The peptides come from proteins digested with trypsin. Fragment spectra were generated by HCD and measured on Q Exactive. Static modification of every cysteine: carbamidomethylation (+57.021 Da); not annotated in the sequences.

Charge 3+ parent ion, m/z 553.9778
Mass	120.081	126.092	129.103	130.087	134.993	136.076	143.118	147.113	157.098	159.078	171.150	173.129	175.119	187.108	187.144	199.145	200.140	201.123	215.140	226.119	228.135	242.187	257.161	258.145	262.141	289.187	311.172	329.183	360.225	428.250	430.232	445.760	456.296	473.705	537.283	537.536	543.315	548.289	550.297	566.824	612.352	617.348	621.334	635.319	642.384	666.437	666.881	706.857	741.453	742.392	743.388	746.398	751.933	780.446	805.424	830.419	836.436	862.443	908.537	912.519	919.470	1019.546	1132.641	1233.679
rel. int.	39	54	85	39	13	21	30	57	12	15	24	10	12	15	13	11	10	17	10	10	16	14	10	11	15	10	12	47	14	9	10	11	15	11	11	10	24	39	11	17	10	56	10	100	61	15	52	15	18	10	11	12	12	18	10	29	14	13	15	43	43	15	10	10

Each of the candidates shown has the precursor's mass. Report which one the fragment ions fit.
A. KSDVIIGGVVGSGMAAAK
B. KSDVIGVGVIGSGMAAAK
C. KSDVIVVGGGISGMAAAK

Answer: C
Matched b and y fragment ions: 7 for A, 9 for B and 14 for C.

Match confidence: very strong
Ions assigned: y1-18 at 129.10 | y1-17 at 130.09 | y1 at 147.11 | y2-18 at 200.14 | y2-17 at 201.12 | int GGI at 228.14 | int GIS at 258.15 | y3 at 289.19 | y4 at 360.23 | b9^2+ at 428.25 | b4 at 430.23 | b5 at 543.32 | y6 at 548.29 | y13-18^2+ at 550.30 | y7 at 635.32 | b6 at 642.38 | b7 at 741.45 | y9 at 805.42 | y10 at 862.44 | b10 at 912.52 | y11 at 919.47